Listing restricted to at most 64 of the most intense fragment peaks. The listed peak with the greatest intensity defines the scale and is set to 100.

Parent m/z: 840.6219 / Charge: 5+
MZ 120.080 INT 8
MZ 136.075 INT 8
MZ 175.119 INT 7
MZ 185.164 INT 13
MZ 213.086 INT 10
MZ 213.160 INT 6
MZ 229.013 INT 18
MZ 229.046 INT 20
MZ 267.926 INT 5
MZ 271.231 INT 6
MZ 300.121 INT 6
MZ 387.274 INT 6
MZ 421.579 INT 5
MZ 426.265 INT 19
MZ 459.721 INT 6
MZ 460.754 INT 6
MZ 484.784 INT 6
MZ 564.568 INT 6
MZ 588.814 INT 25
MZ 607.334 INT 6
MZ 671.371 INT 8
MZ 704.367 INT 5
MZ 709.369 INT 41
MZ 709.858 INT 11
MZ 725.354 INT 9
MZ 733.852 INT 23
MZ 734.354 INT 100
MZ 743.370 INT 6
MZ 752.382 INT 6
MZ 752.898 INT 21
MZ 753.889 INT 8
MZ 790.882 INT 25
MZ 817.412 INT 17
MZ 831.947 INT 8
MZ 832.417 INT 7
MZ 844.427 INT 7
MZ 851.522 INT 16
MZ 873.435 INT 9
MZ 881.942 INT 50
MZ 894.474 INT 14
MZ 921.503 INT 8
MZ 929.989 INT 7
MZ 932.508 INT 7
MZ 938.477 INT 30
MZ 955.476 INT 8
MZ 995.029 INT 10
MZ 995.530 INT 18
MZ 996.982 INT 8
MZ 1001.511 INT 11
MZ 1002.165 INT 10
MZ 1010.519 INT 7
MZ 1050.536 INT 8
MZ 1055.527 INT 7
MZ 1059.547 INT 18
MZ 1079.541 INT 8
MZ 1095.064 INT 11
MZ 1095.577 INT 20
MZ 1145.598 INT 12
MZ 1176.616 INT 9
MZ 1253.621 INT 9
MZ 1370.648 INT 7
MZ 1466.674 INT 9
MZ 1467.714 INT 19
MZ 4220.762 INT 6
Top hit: LPPIHQFSIESDTDLSETAELIEEYEVFDPTRPRPK
Posterior probability: 0.90
Alternatives: nothing close
Molecular formula: C188H288N46O63; Calculated mass: 4198.0746 Da; Error: -0.4 ppm; Share of listed intensity explained: 37%; Source protein: Adenylate kinase isoenzyme 5 (AK5, Q9Y6K8)
Peak labels: 851.52 (y7), 426.27 (y7^2+), 671.37 (y11^2+), 752.90 (y12^2+), 817.41 (y13^2+), 881.94 (y14^2+), 938.48 (y15^2+), 995.03 (y16^2+), 1059.55 (y17^2+), 1095.06 (y18^2+), 1145.60 (y19^2+), 1253.62 (y21^2+), 460.75 (b8^2+), 790.88 (b14^2+), 955.48 (b17^2+), 873.44 (y14-NH3^2+), 1050.54 (y17-H2O^2+), 996.98 (b18-H2O^2+), 120.08 (immonium F), 136.08 (immonium Y), 995.53 (y16^2+ iso1)

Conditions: Sample organism: Homo sapiens. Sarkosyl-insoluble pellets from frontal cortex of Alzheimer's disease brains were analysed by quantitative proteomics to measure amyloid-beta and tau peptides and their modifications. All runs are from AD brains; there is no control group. Proteins were subjected to digestion with trypsin. Precursors were fragmented using HCD; instrument: Orbitrap Eclipse.